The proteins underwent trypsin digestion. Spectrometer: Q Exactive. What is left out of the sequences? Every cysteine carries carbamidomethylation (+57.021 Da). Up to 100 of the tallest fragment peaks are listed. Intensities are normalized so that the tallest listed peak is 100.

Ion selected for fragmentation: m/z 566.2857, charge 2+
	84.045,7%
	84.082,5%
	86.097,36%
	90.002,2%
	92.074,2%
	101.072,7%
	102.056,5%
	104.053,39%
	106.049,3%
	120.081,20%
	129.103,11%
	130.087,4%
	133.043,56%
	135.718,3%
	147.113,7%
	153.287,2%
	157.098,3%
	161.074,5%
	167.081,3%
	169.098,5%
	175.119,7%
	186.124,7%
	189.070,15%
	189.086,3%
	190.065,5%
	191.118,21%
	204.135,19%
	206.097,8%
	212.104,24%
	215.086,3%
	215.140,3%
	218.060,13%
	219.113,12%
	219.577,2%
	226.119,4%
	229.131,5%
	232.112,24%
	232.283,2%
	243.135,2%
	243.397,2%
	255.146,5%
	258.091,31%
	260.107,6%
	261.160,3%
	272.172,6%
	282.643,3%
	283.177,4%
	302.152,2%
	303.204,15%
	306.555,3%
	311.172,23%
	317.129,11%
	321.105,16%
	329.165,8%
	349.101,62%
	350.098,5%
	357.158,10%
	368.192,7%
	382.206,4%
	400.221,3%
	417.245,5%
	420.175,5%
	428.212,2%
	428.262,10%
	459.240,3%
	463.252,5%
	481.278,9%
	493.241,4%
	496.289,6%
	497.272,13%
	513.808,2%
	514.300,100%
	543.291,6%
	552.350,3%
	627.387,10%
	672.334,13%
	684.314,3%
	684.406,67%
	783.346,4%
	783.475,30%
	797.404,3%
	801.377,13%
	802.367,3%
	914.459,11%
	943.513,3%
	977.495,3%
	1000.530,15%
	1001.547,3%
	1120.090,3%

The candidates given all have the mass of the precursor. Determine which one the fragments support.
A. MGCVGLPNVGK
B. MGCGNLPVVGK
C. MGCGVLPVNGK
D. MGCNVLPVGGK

The answer is MGCVGLPNVGK, option A. A count of matched b and y ions gives 12 for A, 8 for B, 10 for C and 8 for D.

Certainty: almost certain
Annotated peaks: y5 = 514.300, y7 = 684.406, b3 = 349.101, imm(C(cam)) = 133.043, imm(M) = 104.053, imm(L/I) = 86.097, y8 = 783.475, int(CV-CO) = 232.112, int(PN) = 212.104, int(PNV) = 311.172, y2 = 204.135, a3 = 321.105, y3 = 303.204, y10 = 1000.530, b2 = 189.070, int(GC) = 218.060, y5-NH3 = 497.272, y1-H2O = 129.103, int(GCV) = 317.129, y6 = 627.387, y1 = 147.113, y2-H2O = 186.124, int(PNVG) = 368.192, int(CV) = 260.107, int(GC-CO) = 190.065, y4 = 417.245, a2 = 161.074, imm(K-NH3) = 84.082, y1-NH3 = 130.087, y9 = 943.513, int(VG) = 157.098, y4-NH3 = 400.221